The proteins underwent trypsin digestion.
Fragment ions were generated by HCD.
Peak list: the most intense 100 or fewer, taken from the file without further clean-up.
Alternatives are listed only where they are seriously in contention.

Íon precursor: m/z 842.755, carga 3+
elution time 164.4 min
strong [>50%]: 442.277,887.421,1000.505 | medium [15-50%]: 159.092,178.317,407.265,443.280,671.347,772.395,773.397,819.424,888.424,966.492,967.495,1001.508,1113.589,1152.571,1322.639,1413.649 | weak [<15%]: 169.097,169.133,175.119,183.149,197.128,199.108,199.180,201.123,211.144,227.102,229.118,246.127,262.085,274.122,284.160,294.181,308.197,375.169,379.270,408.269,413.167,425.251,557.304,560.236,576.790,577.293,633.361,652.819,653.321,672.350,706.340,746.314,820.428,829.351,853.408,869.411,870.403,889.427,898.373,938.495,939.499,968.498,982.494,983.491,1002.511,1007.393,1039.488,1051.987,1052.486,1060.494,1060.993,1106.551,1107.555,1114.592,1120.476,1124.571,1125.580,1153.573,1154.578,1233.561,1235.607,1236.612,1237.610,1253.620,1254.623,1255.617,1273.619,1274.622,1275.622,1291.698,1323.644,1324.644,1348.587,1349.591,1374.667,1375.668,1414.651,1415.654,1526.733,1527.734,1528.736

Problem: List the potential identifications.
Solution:
#1 LPPVPEGEFWTC[+57.0215]LLDTNDPAVR, 0.90

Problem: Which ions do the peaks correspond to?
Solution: 175.119 y1, 442.277 y4, 557.304 y5, 671.347 y6, 772.395 y7, 887.421 y8, 1000.505 y9, 1113.589 y10, 1273.619 y11, 1374.667 y12, 1060.494 y18++, 211.144 b2, 308.197 b3, 407.265 b4, 633.361 b6, 819.424 b8, 966.492 b9, 1152.571 b10, 1253.620 b11, 1413.649 b12, 1526.733 b13, 425.251 y4-NH3, 869.411 y8-H2O, 870.403 y8-NH3, 982.494 y9-H2O, 1235.607 b11-H2O, 183.149 a2, 379.270 a4, 938.495 a9, 1124.571 a10, 169.097 internal-PA, 169.133 internal-PV-CO, 197.128 internal-PV, 199.108 internal-PE-CO, 201.123 internal-LD-CO, 227.102 internal-PE, 229.118 internal-LD, 246.127 internal-C[+57.0215]L-CO, 262.085 internal-TC[+57.0215], 274.122 internal-C[+57.0215]L, 294.181 internal-PPV, 375.169 internal-TC[+57.0215]L, 413.167 internal-PEGE, 560.236 internal-PEGEF, 577.293 internal-PPVPEG, 746.314 internal-PEGEFW, 159.092 immonium W, 408.269 b4 isotope, 443.280 y4 isotope, 672.350 y6 isotope, 773.397 y7 isotope, 820.428 b8 isotope, 888.424 y8 isotope, 889.427 y8 2nd isotope, 939.499 a9 isotope, 967.495 b9 isotope, 968.498 b9 2nd isotope, 983.491 y9-H2O isotope, 1001.508 y9 isotope, 1002.511 y9 2nd isotope, 1060.993 y18++ isotope, 1114.592 y10 isotope, 1125.580 a10 isotope, 1153.573 b10 isotope, 1154.578 b10 2nd isotope, 1236.612 b11-H2O isotope, 1237.610 b11-H2O 2nd isotope, 1254.623 b11 isotope, 1255.617 b11 2nd isotope, 1274.622 y11 isotope, 1275.622 y11 2nd isotope, 1375.668 y12 isotope, 1414.651 b12 isotope, 1415.654 b12 2nd isotope, 1527.734 b13 isotope, 1528.736 b13 2nd isotope

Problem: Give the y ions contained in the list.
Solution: y1, y4, y5, y6, y7, y8, y9, y10, y11, y12 and y18.

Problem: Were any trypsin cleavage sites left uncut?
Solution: The peptide contains none.

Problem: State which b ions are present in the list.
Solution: b2, b3, b4, b6, b8, b9, b10, b11, b12 and b13.